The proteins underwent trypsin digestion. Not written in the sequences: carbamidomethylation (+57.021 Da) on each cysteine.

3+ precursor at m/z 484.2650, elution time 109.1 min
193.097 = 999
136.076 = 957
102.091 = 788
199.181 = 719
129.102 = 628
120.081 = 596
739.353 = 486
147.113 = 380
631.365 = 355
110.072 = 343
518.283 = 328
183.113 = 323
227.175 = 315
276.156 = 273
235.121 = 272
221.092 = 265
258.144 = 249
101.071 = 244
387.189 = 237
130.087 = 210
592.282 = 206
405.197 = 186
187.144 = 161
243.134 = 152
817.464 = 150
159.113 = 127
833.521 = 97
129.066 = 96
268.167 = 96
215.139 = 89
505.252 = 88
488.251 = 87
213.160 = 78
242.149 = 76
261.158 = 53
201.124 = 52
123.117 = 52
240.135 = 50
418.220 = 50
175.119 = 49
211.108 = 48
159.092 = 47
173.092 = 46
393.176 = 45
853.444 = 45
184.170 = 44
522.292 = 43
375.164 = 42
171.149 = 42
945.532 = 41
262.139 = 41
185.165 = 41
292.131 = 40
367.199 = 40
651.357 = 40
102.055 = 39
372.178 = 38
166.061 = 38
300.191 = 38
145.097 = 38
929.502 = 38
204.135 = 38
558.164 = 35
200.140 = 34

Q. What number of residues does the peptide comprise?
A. Its length is 13 residues.

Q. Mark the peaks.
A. 147.113 y1 +K | 276.156 y2 +E | 405.197 y3 +E | 518.283 y4 +L | 631.365 y5 +I | 817.464 y7 +SV | 945.532 y8 +Q | 221.092 b2 +GY | 292.131 b3 +A | 393.176 b4 +T | 129.102 y1-H2O | 130.087 y1-NH3 | 258.144 y2-H2O | 387.189 y3-H2O | 375.164 b4-H2O | 488.251 b5-H2O | 193.097 a2 | 145.097 int AT-CO | 173.092 int AT | 185.165 int VI-CO | 187.144 int TL-CO | 199.181 int IL-CO | 213.160 int VI | 215.139 int TL | 227.175 int IL | 242.149 int LQ | 243.134 int LE | 300.191 int SVI | 372.178 int LEE | 101.071 immonium Q | 102.055 immonium E | 136.076 immonium Y

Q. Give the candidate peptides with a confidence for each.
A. GYATLQSVILEEK
How sure: 0.99
Other candidates: nothing close

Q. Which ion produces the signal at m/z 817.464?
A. The annotation at m/z 817.464 is y7, which stands for the last 7 residues (SVILEEK), charge 1+.

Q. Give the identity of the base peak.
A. The peak at m/z 193.097 comes from a2, that is, the first 2 residues (GY), charge 1+, minus CO.